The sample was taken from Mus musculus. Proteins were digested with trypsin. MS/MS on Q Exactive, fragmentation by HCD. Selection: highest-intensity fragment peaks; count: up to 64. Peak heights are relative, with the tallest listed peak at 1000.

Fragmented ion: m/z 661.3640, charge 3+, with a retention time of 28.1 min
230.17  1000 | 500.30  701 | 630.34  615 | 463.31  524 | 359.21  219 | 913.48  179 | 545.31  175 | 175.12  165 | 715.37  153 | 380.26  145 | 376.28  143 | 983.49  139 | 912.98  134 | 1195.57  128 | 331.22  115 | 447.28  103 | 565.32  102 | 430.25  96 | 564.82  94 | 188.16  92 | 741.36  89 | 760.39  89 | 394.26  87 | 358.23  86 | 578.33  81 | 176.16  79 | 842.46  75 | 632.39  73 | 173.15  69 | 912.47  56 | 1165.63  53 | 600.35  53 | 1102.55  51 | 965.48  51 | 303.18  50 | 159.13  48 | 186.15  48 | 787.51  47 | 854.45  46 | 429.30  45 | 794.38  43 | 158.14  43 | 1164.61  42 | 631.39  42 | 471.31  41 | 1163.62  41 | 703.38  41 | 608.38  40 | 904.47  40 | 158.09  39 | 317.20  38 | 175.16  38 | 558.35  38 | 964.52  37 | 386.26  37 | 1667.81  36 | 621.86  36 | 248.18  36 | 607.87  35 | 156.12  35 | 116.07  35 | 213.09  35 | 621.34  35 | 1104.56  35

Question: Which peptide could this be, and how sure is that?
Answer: (tmt)-EAK(tmt)PDELM(diox)DSK(tmt) (probable)

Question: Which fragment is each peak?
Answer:
376.28,y1
463.31,y2
578.33,y3
741.36,y4
854.45,y5
983.49,y6
1195.57,y8
359.21,b1
430.25,b2
787.51,b3
394.26,b3^2
500.30,b5^2
564.82,b6^2
760.39,b9^2
965.48,y6-H2O
331.22,a1
230.17,intact tag
565.32,b6^2 13C

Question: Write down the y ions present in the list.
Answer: y1, y2, y3, y4, y5, y6 and y8.

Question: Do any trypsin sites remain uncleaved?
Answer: None were missed.

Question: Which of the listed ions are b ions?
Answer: b1, b2, b3, b5, b6 and b9.